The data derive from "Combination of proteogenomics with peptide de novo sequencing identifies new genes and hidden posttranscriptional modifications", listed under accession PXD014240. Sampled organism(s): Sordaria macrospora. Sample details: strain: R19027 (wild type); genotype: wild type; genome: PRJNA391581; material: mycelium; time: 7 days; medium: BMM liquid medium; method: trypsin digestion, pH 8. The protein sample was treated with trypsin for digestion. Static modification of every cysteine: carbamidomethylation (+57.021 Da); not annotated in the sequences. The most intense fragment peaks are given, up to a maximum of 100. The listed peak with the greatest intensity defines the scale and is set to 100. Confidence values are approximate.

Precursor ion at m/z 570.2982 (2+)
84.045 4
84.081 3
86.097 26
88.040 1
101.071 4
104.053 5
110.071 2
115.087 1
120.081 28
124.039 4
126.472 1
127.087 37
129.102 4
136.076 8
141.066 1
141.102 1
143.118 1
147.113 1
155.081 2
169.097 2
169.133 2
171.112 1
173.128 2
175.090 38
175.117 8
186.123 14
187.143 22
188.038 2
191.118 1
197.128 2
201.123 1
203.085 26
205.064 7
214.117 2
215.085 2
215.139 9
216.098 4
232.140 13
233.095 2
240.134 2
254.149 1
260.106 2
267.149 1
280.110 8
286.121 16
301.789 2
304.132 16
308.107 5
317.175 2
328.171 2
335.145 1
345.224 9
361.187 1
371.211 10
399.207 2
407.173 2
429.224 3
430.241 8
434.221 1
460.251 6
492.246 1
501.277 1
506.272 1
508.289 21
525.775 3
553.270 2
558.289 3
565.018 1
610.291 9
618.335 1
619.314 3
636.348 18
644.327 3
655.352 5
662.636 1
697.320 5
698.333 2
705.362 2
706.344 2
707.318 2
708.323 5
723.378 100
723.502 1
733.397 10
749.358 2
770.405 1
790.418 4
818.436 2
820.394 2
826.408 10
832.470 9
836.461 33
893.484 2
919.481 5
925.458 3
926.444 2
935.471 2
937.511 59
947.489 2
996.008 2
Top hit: AMTLSQYLGR (0.99)
Calculated mass: 1138.5805 Da | Precursor mass error: +1.2 ppm | Bonds covered: 8 of 9 | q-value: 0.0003 | Protein's organism: Sordaria macrospora | Residues whose order the peaks leave open: A1-M2
Marked peaks:
m/z 175.117: y1
m/z 232.140: y2
m/z 345.224: y3
m/z 508.289: y4
m/z 636.348: y5
m/z 723.378: y6
m/z 836.461: y7
m/z 937.511: y8
m/z 203.085: b2
m/z 304.132: b3
m/z 619.314: y5-NH3
m/z 705.362: y6-H2O
m/z 706.344: y6-NH3
m/z 460.251: y8-H2O²⁺
m/z 525.775: y9-H2O²⁺
m/z 286.121: b3-H2O
m/z 399.207: b4-H2O
m/z 175.090: a2
m/z 143.118: internal LG-CO
m/z 171.112: internal LG
m/z 173.128: internal LS-CO
m/z 187.143: internal TL-CO
m/z 197.128: internal TL-H2O
m/z 201.123: internal LS
m/z 215.085: internal MT-H2O
m/z 215.139: internal TL
m/z 216.098: internal SQ
m/z 233.095: internal MT
m/z 492.246: internal LSQY
m/z 84.045: immonium Q-NH3
m/z 86.097: immonium L/I
m/z 101.071: immonium Q
m/z 104.053: immonium M
m/z 136.076: immonium Y